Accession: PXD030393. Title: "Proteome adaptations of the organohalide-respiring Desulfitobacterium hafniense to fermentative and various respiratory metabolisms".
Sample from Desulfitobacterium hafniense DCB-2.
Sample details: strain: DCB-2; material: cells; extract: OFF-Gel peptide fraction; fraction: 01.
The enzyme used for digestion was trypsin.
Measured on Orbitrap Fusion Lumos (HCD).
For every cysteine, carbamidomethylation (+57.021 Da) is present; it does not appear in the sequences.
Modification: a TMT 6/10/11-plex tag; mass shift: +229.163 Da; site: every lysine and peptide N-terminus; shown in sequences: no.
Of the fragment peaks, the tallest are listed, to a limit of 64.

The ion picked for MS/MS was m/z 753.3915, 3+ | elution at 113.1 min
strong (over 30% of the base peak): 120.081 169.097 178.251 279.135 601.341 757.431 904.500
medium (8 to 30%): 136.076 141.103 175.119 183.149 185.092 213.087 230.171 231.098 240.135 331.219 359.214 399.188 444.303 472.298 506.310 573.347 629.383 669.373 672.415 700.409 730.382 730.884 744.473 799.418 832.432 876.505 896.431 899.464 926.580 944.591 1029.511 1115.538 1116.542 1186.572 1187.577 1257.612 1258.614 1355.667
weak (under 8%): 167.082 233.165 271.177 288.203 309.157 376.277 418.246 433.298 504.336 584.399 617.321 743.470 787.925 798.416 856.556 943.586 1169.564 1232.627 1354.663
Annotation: 120.081 Imm-F, 136.076 Imm-Y, 141.103 internal PA-CO, 169.097 internal PA, 175.119 y1, 213.087 internal ET-H2O, 230.171 tag ion, 231.098 internal ET, 240.135 internal PAA, 271.177 y2-NH3, 288.203 y2, 331.219 a1, 359.214 b1, 418.246 y3-NH3, 444.303 a2, 472.298 b2, 506.310 y4, 573.347 a3, 601.341 b3, 669.373 y5, 672.415 a4, 700.409 b4, 757.431 b5, 798.416 y6, 876.505 a6, 899.464 y7, 904.500 b6, 1115.538 y9, 1116.542 y9 isotope, 1186.572 y10, 1187.577 y10 isotope, 1257.612 y11, 1258.614 y11 isotope, 1354.663 y12
Putative peptide: EIEVGFPAASETEYAFLR
Match confidence: secure
Modifications: only the fixed ones
Elemental formula: C101[13C]4H157N22[15N]O32
Monoisotopic mass: 2257.1470 Da
Mass error: +2.5 ppm
Share of listed intensity explained: 70%
Cleavages seen: 15 of 17
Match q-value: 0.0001
Species: Desulfitobacterium hafniense